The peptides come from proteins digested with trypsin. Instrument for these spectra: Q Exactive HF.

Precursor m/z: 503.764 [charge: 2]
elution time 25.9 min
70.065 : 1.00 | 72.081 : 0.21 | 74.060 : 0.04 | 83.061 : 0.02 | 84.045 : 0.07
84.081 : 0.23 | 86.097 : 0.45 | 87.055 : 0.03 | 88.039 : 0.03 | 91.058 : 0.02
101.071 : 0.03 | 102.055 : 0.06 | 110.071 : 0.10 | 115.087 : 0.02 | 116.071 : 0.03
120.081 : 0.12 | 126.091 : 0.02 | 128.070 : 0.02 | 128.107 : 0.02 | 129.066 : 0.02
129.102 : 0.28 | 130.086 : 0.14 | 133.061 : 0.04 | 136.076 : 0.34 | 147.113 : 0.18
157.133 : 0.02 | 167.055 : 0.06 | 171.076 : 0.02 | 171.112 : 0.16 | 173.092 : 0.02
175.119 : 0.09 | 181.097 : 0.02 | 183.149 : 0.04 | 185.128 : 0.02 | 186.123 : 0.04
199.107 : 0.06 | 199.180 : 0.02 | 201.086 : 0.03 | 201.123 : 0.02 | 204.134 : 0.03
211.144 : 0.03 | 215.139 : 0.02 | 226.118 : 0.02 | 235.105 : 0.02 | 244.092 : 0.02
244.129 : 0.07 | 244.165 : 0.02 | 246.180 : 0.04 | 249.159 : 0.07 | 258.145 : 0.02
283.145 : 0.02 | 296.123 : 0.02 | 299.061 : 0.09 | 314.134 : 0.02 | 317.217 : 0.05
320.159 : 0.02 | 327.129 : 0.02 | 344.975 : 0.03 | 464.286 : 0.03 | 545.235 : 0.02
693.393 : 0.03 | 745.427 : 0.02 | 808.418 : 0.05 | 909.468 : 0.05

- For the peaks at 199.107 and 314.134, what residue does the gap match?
  Spacing 115.027 -> aspartate (D), residue mass 115.027.

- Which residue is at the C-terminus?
  The residue is lysine (K).

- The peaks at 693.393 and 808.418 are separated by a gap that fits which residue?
  With a residue mass of 115.027, aspartate (D) matches the gap of 115.025.

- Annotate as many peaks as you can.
  y1 +K 147.113 | y2 +V 246.180 | y3 +A 317.217 | y4 +F 464.286 | y7 +GAT 693.393 | y8 +D 808.418 | y9 +T 909.468 | b2 +PT 199.107 | b3 +D 314.134 | y1-H2O 129.102 | y1-NH3 130.086 | b2-H2O 181.097 | b3-H2O 296.123 | a2 171.112 | internal-GA-CO 101.071 | internal-GA 129.066 | internal-AT 173.092 | internal-DGA 244.092 | internal-ATF 320.159 | imm(P) 70.065 | imm(V) 72.081 | imm(T) 74.060 | imm(K-NH3) 84.081 | imm(D) 88.039 | imm(F) 120.081

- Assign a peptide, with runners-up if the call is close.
  PTDGATFAVK
Certainty: very strong
Could also be: none close

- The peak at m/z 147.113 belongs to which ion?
  At m/z 147.113 the ion is y1, which denotes the last residue (K), charge 1+.

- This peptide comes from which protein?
  Serine/threonine-protein kinase HRK1 (HRK1, Q08732), residues 235 to 244.